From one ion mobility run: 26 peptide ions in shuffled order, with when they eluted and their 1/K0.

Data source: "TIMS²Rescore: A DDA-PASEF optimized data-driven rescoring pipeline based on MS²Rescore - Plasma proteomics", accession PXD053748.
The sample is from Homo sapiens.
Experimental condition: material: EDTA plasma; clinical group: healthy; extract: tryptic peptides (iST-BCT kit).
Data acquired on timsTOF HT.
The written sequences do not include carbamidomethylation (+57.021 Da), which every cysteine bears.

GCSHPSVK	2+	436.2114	3.8	0.765
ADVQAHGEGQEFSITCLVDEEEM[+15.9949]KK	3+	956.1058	48.0	1.173
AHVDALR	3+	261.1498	8.3	0.631
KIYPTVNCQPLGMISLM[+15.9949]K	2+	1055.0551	48.9	1.235
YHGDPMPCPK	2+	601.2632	15.6	0.888
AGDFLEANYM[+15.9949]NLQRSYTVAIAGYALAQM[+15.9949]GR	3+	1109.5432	51.5	1.256
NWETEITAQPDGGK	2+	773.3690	40.8	0.988
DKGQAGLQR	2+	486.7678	5.8	0.824
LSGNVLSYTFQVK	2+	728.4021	50.0	1.038
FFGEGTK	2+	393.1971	21.4	0.744
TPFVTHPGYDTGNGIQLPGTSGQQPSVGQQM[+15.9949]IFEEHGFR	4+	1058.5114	49.0	0.966
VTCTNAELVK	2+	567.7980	19.2	0.887
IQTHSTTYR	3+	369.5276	6.6	0.757
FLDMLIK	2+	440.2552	50.9	0.797
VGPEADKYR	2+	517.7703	9.3	0.857
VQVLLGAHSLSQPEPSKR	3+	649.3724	36.3	0.949
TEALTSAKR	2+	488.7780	6.7	0.815
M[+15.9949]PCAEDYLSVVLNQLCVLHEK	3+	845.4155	52.1	1.067
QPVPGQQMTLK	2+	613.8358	29.3	0.898
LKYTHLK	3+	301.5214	9.0	0.693
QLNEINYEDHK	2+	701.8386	20.0	0.997
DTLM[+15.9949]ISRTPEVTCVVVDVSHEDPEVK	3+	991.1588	49.0	1.202
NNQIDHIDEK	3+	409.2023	11.5	0.744
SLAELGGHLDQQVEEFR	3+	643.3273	48.2	0.917
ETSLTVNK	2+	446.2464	12.8	0.786
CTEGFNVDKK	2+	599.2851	12.9	0.940